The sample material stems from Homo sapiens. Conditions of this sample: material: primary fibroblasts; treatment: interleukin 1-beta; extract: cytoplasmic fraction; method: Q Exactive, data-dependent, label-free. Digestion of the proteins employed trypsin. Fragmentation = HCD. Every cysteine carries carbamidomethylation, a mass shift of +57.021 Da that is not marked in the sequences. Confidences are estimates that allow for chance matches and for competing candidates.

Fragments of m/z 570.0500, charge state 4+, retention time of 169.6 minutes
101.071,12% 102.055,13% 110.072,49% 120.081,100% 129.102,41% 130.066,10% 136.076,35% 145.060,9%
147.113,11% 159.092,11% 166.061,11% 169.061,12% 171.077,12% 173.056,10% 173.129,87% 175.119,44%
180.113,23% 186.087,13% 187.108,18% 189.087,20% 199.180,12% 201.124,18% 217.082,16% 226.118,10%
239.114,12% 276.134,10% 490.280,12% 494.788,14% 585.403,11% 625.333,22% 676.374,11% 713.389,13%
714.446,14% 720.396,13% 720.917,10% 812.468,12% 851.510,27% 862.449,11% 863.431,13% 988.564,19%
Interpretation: DGVSEGQFQQVLHHELLAIR as its M+1 isotope (probable, 90%)
Calculated mass: 2275.1709 Da; Intensity explained: 39%; Residues whose order the peaks leave open: D1-G2, V3-L12, L16-I19
Identified fragments: 101.07 immonium Q, 102.06 immonium E, 110.07 immonium H, 120.08 immonium F, 145.06 a2+, 173.06 b2+, 175.12 y1+, 494.79 y8++, 585.40 y5+, 714.45 y6+, 851.51 y7+, 988.56 y8+